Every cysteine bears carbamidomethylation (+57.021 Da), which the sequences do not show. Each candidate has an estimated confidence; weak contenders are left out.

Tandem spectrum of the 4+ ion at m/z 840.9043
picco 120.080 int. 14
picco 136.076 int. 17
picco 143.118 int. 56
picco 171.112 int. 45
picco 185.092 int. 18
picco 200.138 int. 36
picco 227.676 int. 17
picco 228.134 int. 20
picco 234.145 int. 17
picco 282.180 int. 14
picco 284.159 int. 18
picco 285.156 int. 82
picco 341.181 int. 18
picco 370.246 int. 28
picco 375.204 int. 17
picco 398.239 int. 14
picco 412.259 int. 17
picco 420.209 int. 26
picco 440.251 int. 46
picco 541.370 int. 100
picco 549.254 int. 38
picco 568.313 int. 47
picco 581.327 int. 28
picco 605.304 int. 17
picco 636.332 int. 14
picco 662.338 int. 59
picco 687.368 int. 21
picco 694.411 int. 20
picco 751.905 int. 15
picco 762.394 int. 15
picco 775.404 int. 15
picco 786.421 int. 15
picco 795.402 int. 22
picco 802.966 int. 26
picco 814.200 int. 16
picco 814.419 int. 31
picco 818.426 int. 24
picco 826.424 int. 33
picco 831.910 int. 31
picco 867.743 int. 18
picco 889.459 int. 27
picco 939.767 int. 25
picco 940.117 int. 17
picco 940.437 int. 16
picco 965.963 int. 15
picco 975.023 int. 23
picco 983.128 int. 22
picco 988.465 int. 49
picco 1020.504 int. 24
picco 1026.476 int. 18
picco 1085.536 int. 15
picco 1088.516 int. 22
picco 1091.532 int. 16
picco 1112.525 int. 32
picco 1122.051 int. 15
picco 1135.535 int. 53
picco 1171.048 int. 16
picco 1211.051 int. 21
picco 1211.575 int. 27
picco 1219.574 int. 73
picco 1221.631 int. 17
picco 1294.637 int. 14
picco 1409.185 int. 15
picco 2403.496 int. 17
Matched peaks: 120.080 imm. F, 136.076 imm. Y, 143.118 a2, 171.112 b2, 234.145 y2, 285.156 b3, 370.246 a4, 375.204 internal NLF, 398.239 b4, 420.209 y4, 549.254 y5, 636.332 internal PCLHK, 662.338 y6, 867.743 y22+++, 889.459 y8, 965.963 y17++, 988.465 y25+++, 1020.504 b9, 1135.535 y10, 1171.048 b20++, 1211.051 y21-NH3++, 1219.574 y21++
Best hit: VANLFNTYPCLHKPNNNDIDMNLLEGESK
Reliability: 99%
Mods: only the fixed ones
Monoisotopic mass: 3359.5915 Da
Precursor mass error: -1.0 ppm
Intensity explained: 42%
Cleavages seen: 14 of 28
Organism: Homo sapiens
Precursor neutral mass: 3359.588 Da
Cleavage: one end was not made by the enzyme
Order taken from the database: V1-A2, F5-T7, C10-H12, K13-I19, N22-L23, G26-E27, S28-K29

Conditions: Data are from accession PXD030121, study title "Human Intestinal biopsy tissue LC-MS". The biological source of the sample is Homo sapiens. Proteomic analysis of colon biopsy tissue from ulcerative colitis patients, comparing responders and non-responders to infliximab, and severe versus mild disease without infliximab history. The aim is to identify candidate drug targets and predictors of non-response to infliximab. Biopsy ground in liquid nitrogen, TCA/acetone precipitation, urea solubilisation, reduction/alkylation, trypsin digestion; EASY-nLC 1200 nanoflow LC, Orbitrap Exploris 480, label-free. The sample: material: colon biopsy tissue; clinical group: severe ulcerative colitis; treatment: none (no infliximab history). The proteins were cleaved with trypsin. Instrument: Orbitrap Exploris 480, HCD.